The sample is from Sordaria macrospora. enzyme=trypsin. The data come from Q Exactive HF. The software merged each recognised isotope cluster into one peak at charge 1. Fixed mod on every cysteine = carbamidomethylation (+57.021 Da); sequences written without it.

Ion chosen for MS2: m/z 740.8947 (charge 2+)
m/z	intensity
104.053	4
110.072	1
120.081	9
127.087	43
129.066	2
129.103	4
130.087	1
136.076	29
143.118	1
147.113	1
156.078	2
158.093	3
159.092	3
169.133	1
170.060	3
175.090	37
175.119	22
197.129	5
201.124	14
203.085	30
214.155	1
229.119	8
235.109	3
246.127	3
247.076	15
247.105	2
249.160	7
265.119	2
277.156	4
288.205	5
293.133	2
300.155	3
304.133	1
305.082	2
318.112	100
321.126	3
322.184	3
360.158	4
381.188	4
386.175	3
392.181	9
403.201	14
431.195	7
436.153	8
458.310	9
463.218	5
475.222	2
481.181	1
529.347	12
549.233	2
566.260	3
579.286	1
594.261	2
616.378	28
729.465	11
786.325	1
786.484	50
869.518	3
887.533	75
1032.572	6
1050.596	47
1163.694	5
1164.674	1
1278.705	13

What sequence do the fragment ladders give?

The uncharged mass of the precursor at m/z 740.8947 (2+) is 1479.775 Da.

y ladder from the C-terminus, baseline water + proton = 19.018:
y1 175.119: +156.101 = R
y2 288.205: +113.086 = L/I
y4 458.310: +170.105 = maybe A + V, or G + L/I; order not shown
y5 529.347: +71.037 = A
y6 616.378: +87.031 = S
y7 729.465: +113.087 = L/I
y8 786.484: +57.019 = G
y9 887.533: +101.049 = T
y10 1050.596: +163.063 = Y
y11 1163.694: +113.098 = L/I
y12 1278.705: +115.011 = D
From the end of the y ladder to the whole peptide (MH+): 202.08 = maybe A + M, or D + S, or T + T; order not shown

b ladder (N-terminus first), start = proton (1.007):
b2 203.085: +202.078 = maybe A + M, or D + S, or T + T; order not shown
b3 318.112: +115.027 = D
b4 431.195: +113.083 = L/I
b5 594.261: +163.066 = Y

Putting the steps together: (202.078 Da)DLYTGLSA(170.105 Da)LR. This is not a full sequence. Leu and Ile weigh the same, so both are written L.

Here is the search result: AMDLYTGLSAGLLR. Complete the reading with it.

AM weighs 202.078, for the gap of 202.078.
GL weighs 170.106, for the gap of 170.105.
The peptide's calculated mass is 1479.776 Da.

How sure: confident, 99%
Fragment matches: 104.053 is imm(M), 129.066 is int. AG, 136.076 is imm(Y), 158.093 is y1-NH3, 175.090 is a2, 175.119 is y1, 201.124 is int. LS, 203.085 is b2, 229.119 is int. DL, 247.076 is int. MD, 249.160 is int. LY-CO, 265.119 is int. YT, 277.156 is int. LY, 288.205 is y2, 318.112 is b3, 360.158 is int. MDL, 392.181 is int. DLY, 403.201 is a4, 431.195 is b4, 458.310 is y4, 529.347 is y5, 594.261 is b5, 616.378 is y6, 729.465 is y7, 786.484 is y8, 869.518 is y9-H2O, 887.533 is y9, 1050.596 is y10, 1163.694 is y11, 1278.705 is y12